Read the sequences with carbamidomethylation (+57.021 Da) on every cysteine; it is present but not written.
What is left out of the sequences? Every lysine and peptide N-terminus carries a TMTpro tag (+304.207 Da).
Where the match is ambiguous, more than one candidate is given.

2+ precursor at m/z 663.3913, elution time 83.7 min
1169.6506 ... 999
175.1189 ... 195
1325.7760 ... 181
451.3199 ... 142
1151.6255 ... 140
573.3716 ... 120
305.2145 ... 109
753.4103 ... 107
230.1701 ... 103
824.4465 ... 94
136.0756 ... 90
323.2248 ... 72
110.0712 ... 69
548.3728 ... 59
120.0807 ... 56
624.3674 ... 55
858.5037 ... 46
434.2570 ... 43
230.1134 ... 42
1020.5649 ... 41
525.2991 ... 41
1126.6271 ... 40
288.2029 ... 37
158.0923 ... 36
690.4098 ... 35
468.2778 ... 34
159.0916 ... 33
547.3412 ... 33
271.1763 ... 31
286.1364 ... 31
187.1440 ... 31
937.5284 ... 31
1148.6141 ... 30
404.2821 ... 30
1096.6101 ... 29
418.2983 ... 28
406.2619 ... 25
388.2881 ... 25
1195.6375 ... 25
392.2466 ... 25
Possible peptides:
* YGVEALTLR | 99%
Mods: only the fixed ones
Molecular formula: C54[13C]7H101N13[15N]2O17
Intensity explained: 37%
Cleavages seen: 8 of 8
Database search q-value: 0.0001
Protein's organism: Mus musculus
Ions assigned: 175.1189 y1; 288.2029 y2; 573.3716 y5; 858.5037 y8; 468.2778 b1; 525.2991 b2; 624.3674 b3; 753.4103 b4; 824.4465 b5; 937.5284 b6; 158.0923 y1-NH3; 271.1763 y2-NH3; 1020.5649 b7-H2O; 1325.7760 prec; 136.0756 Y immonium; 305.2145 whole tag

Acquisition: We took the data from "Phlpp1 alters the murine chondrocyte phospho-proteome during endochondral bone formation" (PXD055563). Sample source (organism): Mus musculus. Proteins were subjected to digestion with trypsin. The instrument used was Orbitrap Fusion Lumos.